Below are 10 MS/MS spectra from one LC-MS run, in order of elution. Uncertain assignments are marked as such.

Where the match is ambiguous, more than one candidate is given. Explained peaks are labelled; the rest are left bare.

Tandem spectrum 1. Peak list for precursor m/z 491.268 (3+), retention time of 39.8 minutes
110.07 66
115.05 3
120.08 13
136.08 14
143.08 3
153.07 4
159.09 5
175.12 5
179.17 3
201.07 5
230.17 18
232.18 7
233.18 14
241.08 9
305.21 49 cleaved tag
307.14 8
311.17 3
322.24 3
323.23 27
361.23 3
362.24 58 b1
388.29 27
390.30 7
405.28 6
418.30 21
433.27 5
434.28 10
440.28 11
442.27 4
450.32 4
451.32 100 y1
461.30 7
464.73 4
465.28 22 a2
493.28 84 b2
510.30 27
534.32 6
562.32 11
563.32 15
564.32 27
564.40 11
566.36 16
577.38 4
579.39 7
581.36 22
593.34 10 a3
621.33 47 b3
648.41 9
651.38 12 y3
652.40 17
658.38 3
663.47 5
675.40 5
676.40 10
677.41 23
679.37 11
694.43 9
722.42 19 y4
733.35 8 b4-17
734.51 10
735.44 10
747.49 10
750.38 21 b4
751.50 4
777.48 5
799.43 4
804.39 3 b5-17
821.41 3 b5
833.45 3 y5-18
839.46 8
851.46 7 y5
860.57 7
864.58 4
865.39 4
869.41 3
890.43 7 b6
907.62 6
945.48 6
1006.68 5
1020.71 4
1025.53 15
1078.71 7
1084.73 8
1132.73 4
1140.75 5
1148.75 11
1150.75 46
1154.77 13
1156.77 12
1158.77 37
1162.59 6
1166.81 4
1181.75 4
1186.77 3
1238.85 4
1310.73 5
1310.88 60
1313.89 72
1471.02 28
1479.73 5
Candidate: [+304.2071]-GMQEAS[-18.0106]MK[+304.2071]
Estimated probability: 85%

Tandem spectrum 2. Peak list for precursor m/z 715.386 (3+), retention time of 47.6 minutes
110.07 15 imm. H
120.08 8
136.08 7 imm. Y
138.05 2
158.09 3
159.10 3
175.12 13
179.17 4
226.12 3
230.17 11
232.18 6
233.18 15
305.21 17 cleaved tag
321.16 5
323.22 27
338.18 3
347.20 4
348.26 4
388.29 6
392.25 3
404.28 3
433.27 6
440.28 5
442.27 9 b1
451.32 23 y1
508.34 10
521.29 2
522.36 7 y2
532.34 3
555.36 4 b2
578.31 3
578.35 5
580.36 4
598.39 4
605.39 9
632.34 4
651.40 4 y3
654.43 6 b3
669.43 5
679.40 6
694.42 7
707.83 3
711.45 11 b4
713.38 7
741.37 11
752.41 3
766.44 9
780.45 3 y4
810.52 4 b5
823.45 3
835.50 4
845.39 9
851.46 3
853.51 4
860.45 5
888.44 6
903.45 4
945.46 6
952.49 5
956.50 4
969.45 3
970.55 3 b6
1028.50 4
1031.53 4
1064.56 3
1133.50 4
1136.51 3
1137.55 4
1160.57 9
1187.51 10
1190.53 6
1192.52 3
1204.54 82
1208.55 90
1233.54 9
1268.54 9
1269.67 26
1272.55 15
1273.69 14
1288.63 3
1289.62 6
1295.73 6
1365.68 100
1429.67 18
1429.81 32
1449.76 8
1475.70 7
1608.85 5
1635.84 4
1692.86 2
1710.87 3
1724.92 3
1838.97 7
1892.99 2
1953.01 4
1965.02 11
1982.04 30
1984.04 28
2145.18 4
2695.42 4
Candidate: [+304.2071]-HLVGVC[+57.0215]YTEEEAK[+304.2071] as its M+1 isotope
Estimated probability: 85%

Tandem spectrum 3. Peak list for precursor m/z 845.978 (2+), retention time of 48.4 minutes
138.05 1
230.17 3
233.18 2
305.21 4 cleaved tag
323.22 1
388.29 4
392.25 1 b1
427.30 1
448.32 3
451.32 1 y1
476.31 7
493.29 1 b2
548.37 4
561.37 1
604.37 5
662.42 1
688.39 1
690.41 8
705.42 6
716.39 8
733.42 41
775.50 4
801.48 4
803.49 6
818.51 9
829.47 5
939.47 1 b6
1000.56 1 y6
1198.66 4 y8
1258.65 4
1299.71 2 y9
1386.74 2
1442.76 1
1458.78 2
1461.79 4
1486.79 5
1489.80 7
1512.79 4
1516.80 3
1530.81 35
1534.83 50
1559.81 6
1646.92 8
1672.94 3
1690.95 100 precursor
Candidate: [+304.2071]-STPTPELTSK[+304.2071] plus a sodium ion in place of a proton (+21.982 Da), site not determined
Estimated probability: 40%

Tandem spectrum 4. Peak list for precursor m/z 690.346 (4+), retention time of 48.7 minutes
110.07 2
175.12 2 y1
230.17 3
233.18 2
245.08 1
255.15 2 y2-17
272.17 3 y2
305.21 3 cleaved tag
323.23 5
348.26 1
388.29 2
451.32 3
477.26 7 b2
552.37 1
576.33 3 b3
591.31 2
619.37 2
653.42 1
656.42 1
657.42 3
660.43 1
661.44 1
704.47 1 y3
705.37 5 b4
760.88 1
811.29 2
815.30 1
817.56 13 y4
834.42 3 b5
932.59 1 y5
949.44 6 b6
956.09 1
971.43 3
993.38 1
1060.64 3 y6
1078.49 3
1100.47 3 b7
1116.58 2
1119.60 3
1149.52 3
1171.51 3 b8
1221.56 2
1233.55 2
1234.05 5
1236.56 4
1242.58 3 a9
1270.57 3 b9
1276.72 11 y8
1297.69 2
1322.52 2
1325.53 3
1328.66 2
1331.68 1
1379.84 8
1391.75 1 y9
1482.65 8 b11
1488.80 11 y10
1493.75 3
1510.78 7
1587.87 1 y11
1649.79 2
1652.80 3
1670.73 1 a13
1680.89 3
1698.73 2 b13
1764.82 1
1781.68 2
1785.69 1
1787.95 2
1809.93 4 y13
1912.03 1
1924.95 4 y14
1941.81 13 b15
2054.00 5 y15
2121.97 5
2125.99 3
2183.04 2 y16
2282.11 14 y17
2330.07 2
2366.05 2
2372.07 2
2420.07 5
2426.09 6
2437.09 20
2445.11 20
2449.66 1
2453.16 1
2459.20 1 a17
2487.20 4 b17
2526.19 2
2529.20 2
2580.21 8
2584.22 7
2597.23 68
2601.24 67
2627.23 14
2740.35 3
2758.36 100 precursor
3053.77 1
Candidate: [+304.2071]-GDVEEDEAVPDSEQDIK[+304.2071]PR with a sodium ion in place of a proton (+21.982 Da) (unlocalised)
Estimated probability: 90%

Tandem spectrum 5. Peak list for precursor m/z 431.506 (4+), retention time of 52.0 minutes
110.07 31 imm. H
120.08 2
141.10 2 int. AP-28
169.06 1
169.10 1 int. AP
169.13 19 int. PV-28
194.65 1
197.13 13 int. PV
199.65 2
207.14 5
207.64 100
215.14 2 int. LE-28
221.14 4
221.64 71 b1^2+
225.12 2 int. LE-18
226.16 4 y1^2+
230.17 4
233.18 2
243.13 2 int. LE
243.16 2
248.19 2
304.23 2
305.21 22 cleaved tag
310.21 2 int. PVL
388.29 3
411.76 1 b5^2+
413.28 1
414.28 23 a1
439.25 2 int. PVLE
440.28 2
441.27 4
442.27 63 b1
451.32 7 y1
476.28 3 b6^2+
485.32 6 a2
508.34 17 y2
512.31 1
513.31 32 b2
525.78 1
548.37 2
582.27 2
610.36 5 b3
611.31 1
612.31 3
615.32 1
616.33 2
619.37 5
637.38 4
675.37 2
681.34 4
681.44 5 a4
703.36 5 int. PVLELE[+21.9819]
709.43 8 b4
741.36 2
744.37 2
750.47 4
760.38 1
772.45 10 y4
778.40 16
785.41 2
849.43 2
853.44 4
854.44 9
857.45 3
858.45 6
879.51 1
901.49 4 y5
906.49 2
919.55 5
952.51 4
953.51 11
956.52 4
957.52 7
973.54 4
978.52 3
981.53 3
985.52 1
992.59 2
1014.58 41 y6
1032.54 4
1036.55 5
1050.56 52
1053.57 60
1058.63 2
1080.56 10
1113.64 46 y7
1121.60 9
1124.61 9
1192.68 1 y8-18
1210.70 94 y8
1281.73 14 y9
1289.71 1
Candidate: [+304.2071]-HAPVLELEGK[+304.2071], carrying a sodium ion in place of a proton (+21.982 Da) at an undetermined site
Estimated probability: 90%

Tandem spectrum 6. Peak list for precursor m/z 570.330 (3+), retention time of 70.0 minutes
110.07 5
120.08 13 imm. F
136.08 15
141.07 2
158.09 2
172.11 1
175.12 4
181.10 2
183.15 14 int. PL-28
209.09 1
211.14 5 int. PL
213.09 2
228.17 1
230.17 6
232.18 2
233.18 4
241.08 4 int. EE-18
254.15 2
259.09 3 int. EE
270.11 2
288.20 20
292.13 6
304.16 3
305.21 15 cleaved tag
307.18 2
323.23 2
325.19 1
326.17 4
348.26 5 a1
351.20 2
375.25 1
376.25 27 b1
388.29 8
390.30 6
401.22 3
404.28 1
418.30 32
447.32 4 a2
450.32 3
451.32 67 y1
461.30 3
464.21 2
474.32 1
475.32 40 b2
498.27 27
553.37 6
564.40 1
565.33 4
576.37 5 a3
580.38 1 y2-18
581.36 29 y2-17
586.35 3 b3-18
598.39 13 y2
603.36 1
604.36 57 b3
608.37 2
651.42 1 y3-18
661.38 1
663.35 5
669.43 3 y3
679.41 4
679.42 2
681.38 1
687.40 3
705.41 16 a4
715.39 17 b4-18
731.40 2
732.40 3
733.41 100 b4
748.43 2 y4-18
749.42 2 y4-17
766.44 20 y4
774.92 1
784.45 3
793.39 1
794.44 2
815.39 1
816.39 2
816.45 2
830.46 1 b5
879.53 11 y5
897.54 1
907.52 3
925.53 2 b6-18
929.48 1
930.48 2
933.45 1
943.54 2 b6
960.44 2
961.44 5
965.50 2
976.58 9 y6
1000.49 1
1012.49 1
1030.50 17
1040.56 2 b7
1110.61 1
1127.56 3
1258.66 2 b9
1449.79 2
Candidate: [+304.2071]-AVEEPLN[-17.0265]AFK[+304.2071]
Estimated probability: 90%

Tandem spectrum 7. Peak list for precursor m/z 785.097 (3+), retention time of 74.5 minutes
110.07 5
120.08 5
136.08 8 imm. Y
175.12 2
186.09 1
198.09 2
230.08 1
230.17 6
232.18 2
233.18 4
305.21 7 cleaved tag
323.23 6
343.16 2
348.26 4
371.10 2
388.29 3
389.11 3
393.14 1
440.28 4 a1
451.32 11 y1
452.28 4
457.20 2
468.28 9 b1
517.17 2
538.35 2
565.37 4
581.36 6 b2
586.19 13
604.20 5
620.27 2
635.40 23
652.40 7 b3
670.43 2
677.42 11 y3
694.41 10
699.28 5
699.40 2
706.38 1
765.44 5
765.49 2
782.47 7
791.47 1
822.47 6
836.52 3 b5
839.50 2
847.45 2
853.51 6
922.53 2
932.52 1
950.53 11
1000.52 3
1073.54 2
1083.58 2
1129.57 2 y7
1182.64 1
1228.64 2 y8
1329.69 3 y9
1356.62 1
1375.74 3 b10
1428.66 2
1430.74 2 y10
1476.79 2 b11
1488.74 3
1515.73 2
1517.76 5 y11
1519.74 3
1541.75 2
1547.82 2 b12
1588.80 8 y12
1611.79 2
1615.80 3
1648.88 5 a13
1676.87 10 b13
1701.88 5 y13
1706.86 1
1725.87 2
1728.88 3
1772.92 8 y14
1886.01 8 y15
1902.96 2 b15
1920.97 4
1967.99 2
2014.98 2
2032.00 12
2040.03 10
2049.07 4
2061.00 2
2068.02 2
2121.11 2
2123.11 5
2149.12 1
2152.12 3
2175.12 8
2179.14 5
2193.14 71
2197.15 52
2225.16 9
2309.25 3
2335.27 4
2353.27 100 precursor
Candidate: [+304.2071]-YIAIASTTVETAEPEK[+304.2071] with a sodium ion in place of a proton (+21.982 Da) (unlocalised)
Estimated probability: 90%

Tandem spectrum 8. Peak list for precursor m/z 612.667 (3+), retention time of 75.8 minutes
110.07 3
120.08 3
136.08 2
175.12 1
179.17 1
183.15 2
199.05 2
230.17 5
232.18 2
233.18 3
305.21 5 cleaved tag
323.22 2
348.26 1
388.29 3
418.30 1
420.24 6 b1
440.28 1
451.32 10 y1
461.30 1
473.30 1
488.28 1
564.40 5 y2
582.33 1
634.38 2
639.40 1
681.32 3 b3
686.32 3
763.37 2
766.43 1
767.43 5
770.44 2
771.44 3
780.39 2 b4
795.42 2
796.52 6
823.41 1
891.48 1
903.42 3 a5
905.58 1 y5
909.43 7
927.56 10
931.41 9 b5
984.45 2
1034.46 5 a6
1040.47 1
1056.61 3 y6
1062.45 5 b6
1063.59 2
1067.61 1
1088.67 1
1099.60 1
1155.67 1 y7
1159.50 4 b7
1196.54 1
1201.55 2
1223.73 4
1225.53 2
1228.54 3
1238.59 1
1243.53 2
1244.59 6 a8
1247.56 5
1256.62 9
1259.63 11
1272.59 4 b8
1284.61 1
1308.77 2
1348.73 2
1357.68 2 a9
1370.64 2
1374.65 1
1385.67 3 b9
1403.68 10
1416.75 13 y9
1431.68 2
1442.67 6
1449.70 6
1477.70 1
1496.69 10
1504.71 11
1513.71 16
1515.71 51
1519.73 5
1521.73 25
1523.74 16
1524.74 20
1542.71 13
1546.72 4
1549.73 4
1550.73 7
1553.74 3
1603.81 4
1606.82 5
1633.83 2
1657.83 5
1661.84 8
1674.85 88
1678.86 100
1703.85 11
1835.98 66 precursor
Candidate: [+304.2071]-DC[+57.0215]TVEMPILK[+304.2071] with a sodium ion in place of a proton (+21.982 Da); the site is not settled
Estimated probability: 40%

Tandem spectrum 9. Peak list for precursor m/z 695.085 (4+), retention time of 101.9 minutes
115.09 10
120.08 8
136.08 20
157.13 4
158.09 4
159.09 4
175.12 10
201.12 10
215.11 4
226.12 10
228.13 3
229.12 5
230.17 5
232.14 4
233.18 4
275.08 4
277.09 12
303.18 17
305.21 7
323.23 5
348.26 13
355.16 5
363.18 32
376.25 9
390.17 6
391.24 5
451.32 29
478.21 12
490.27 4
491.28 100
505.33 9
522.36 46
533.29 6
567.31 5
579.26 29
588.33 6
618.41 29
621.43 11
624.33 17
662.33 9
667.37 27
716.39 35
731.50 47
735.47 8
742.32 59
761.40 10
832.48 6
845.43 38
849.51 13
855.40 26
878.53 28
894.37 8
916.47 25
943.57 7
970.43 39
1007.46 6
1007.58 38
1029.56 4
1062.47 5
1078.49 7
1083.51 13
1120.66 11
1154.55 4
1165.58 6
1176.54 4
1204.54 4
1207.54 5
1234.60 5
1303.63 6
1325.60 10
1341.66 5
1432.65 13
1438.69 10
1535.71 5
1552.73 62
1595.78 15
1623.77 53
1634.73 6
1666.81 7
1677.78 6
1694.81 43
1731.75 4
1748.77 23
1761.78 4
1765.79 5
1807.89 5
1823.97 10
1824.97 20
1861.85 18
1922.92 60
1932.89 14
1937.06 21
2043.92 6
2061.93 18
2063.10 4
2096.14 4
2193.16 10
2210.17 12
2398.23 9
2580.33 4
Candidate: unknown

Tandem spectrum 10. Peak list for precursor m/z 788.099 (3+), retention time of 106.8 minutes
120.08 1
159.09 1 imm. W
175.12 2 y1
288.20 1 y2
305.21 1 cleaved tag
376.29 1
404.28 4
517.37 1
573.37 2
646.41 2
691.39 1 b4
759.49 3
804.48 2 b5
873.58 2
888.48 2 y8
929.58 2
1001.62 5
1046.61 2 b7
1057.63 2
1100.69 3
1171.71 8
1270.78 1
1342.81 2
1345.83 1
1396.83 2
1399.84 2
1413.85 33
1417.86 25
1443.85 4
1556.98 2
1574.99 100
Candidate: [+304.2071]-N[+0.9840]GLTLIELWEGLTVDDIR
Estimated probability: 85%

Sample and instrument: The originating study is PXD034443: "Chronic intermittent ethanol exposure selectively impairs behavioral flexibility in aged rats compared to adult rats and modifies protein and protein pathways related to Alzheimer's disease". The sample was taken from Rattus norvegicus. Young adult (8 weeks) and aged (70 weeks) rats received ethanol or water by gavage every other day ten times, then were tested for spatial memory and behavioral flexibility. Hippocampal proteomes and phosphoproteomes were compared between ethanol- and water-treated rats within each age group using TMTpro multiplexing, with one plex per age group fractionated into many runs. Recorded for this sample: material: hippocampus; time: aged (70 weeks old at start); tmt mix: ethanol gavage and water gavage rats; fraction: 2. For digestion, trypsin was used. Instrument | Q Exactive HF.